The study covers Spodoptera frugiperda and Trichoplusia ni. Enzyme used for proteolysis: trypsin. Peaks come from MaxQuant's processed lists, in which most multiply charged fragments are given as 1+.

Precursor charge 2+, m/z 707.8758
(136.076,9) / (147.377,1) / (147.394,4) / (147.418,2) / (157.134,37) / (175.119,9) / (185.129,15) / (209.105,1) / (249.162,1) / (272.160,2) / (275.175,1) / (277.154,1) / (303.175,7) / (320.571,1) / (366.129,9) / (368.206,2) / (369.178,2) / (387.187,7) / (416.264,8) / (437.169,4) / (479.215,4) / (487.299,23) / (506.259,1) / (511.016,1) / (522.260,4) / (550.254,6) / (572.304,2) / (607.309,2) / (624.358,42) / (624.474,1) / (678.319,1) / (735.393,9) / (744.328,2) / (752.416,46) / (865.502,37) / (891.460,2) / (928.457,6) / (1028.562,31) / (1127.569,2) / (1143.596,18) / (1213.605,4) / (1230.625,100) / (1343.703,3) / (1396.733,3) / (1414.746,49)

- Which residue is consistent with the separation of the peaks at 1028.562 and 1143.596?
  Observed difference: 115.034. Matching residue: aspartate (D). Residue mass: 115.027.

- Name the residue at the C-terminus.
  Arginine (R)

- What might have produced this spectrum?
  AISDYLQHALQR [almost certain]

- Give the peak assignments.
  {"y1": 175.12, "y2": 303.18, "y3": 416.26, "y4": 487.30, "y5": 624.36, "y6": 752.42, "y7": 865.50, "y8": 1028.56, "y9": 1143.60, "y9(2+)": 572.30, "y10": 1230.63, "y11": 1343.70, "b2": 185.13, "b3": 272.16, "b4": 387.19, "b5": 550.25, "b8": 928.46, "y6-17": 735.39, "y6-17(2+)": 368.21, "y10-17": 1213.61, "y10-17(2+)": 607.31, "b4-18": 369.18, "a2": 157.13, "a5": 522.26, "parent": 1414.75, "int HA": 209.11, "int YL-28": 249.16, "int YL": 277.15, "int SDY": 366.13, "int ISDY": 479.22, "imm. Y": 136.08}

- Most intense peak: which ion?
  At m/z 1230.625: y10, corresponding to the last 10 residues (SDYLQHALQR), charge 1+.

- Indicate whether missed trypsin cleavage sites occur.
  The peptide contains none.